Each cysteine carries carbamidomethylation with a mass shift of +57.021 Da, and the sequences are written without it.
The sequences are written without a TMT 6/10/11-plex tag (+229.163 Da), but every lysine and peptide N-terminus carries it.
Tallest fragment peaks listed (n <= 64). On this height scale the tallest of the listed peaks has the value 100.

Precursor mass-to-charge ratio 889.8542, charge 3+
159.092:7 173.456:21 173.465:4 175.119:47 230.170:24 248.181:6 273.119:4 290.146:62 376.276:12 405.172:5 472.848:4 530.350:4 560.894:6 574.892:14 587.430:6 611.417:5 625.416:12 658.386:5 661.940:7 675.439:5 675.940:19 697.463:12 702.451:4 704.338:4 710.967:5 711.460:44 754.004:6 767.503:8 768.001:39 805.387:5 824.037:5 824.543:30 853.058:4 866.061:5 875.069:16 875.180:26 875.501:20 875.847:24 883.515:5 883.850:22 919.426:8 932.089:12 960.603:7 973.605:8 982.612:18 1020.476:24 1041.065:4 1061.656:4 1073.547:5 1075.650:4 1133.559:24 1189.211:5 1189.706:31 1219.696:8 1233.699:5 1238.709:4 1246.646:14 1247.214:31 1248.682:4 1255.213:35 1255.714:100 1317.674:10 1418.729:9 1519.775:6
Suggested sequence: KKGFTTAILTNTWLDDR (0.99)
Precursor error: +1.6 ppm
Explained intensity: 62%
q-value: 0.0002
From protein: Bifunctional epoxide hydrolase 2 (EPHX2, P34913)
Species: Homo sapiens
Neutral mass: 2666.541 Da
Fragment assignments: 175.119 [y1 +R], 290.146 [y2 +D], 405.172 [y3 +D], 704.338 [y5 +WL], 805.387 [y6 +T], 919.426 [y7 +N], 1020.476 [y8 +T], 1133.559 [y9 +L], 1246.646 [y10 +I], 1317.674 [y11 +A], 1418.729 [y12 +T], 1519.775 [y13 +T], 1041.065 [y16 2+ +KGF], 587.430 [b1 +K], 472.848 [b2 2+ +K], 574.892 [b4 2+ +GF], 625.416 [b5 2+ +T], 675.940 [b6 2+ +T], 711.460 [b7 2+ +A], 768.001 [b8 2+ +I], 824.543 [b9 2+ +L], 875.069 [b10 2+ +T], 932.089 [b11 2+ +N], 982.612 [b12 2+ +T], 1075.650 [b13 2+ +W], 1189.706 [b15 2+ +LD], 1247.214 [b16 2+ +D], 273.119 [y2-NH3], 702.451 [b7-H2O 2+], 866.061 [b10-H2O 2+], 973.605 [b12-H2O 2+], 1238.709 [b16-NH3 2+], 883.850 [parent-H2O 3+], 159.092 [immonium W], 230.170 [whole tag]

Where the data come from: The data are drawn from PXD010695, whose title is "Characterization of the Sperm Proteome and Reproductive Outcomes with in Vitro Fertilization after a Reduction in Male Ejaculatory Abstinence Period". Species sampled: Homo sapiens. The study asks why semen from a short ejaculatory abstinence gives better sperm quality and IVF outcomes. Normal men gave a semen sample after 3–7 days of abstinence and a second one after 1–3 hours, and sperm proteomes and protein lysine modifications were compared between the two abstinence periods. Experimental condition: material: sperm from semen; clinical group: normal. Proteolysis was carried out with trypsin. Mass spectrometer: Orbitrap Fusion. Fragmentation method: HCD.